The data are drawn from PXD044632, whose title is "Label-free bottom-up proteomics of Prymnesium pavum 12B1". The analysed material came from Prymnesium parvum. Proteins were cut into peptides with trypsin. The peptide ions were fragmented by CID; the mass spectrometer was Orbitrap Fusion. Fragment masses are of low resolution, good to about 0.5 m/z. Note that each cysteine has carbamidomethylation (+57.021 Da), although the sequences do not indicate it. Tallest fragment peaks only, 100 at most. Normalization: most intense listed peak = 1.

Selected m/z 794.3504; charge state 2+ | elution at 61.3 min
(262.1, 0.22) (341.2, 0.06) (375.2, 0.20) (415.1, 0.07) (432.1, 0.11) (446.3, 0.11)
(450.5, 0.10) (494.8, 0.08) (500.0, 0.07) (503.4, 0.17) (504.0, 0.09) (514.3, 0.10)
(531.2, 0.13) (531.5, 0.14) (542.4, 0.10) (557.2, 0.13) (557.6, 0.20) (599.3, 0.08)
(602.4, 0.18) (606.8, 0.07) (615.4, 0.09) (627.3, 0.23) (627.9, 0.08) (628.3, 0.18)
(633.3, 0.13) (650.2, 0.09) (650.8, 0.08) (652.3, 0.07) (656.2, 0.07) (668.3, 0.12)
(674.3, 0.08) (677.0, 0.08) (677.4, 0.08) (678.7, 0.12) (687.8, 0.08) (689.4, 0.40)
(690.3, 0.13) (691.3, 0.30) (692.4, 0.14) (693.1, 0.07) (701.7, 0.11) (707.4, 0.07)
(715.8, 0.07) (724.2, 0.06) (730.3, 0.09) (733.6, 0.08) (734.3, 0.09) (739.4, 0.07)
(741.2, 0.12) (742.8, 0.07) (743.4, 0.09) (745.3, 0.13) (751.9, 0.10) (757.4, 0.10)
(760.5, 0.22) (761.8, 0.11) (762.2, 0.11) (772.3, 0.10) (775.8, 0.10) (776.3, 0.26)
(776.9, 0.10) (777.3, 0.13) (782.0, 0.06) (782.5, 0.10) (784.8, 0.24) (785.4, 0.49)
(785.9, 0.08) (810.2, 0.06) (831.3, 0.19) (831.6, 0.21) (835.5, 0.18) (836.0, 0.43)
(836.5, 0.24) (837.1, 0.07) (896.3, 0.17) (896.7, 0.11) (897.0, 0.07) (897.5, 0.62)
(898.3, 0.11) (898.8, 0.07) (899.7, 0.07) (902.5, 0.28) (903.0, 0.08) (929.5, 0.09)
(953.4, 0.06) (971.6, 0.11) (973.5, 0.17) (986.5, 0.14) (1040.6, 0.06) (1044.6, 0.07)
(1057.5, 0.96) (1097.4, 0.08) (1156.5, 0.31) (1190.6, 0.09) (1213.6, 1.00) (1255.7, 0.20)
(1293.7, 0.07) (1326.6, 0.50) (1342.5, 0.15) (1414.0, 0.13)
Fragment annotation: y10 = 1213.6 | y8 = 1057.5 | y7 = 897.5 | y11 = 1326.6 | p-H2O++ = 785.4 | y9 = 1156.5 | b6 = 691.3 | b2 = 262.1 | b3 or y3 = 375.2 | b11 = 1342.5 | b6 M+1 = 692.4 | b5 = 531.2 | y5 = 633.3 | b4 = 432.1 | y7 M+1 = 898.3 | b5-NH3 = 514.3 | y5-H2O = 615.4 | y6 = 734.3 | b6-NH3 = 674.3 | b4-NH3 = 415.1 | y8-NH3 = 1040.6
Hits:
  NM[+15.9949]IGVCYTEEEVK: confident
Molecular formula: C66H106N16O25S2
Error: -5.9 ppm
From protein: Cytochrome c domain-containing protein (AB1Y20_002227, A0AB34J8C5)
Species: Prymnesium parvum
Order not shown by the fragments: N1-M2, V12-K13